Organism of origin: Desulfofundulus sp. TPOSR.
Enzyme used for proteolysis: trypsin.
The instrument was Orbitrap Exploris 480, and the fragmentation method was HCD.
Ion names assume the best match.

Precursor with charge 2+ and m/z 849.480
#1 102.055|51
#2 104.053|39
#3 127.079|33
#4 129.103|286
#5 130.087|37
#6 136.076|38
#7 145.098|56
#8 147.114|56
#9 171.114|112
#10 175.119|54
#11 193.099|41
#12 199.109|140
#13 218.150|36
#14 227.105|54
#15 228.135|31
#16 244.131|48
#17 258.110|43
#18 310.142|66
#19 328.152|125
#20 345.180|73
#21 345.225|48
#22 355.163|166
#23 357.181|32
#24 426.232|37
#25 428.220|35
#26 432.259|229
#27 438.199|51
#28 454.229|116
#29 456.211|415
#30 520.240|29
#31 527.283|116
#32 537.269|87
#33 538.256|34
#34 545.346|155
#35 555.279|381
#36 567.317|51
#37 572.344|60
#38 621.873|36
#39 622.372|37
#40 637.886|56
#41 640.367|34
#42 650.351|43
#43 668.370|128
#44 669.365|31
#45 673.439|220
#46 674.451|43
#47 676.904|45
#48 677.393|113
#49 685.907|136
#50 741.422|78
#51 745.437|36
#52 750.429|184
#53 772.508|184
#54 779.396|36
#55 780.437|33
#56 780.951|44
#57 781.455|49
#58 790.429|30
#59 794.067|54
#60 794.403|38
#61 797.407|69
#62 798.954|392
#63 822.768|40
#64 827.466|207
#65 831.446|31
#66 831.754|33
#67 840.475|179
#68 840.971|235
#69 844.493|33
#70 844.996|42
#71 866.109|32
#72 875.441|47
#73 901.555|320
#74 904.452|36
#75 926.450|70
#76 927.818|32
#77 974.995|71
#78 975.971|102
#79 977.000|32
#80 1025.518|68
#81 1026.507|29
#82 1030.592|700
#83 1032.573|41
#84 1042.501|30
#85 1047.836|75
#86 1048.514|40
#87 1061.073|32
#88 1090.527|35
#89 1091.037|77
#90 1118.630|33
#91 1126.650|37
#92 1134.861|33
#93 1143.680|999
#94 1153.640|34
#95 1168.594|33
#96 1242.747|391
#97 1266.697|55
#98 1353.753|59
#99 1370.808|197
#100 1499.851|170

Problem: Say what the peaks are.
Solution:
175.119: y1 +R
345.225: y3 +GL
432.259: y4 +S
545.346: y5 +I
673.439: y6 +K
772.508: y7 +V
901.555: y8 +E
1030.592: y9 +E
1143.680: y10 +I
572.344: y10 2+
1242.747: y11 +V
621.873: y11 2+
1370.808: y12 +Q
685.907: y12 2+
1499.851: y13 +E
750.429: y13 2+
798.954: y14 2+ +P
199.109: b2 +TP
328.152: b3 +E
456.211: b4 +Q
555.279: b5 +V
668.370: b6 +I
797.407: b7 +E
926.450: b8 +E
1025.518: b9 +V
1266.697: b11 +KI
1126.650: y10-NH3
676.904: y12-H2O 2+
677.393: y12-NH3 2+
741.422: y13-H2O 2+
310.142: b3-H2O
438.199: b4-H2O
537.269: b5-H2O
538.256: b5-NH3
650.351: b6-H2O
779.396: b7-H2O
171.114: a2
527.283: a5
640.367: a6
840.475: prec-H2O 2+
840.971: prec-NH3 2+
227.105: internal PE
228.135: internal QV
258.110: internal EQ
355.163: internal PEQ
357.181: internal EQV
454.229: internal PEQV
567.317: internal PEQVI
102.055: immonium E
622.372: y11 2+ iso1

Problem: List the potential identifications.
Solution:
- TPEQVIEEVKISGLR (0.99)

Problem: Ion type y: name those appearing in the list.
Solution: y1, y3, y4, y5, y6, y7, y8, y9, y10, y11, y12, y13 and y14.

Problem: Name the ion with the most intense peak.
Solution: Identity of m/z 1143.680: y10 - the last 10 residues (IEEVKISGLR), charge 1+.

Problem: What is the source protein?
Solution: NADH-quinone oxidoreductase subunit F (SAMN02745219_03254, A0A1M6LVU7, Desulfofundulus thermosubterraneus), residues 204 to 218.

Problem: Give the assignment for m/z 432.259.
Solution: The signal at m/z 432.259 corresponds to y4, namely the last 4 residues (SGLR), charge 1+.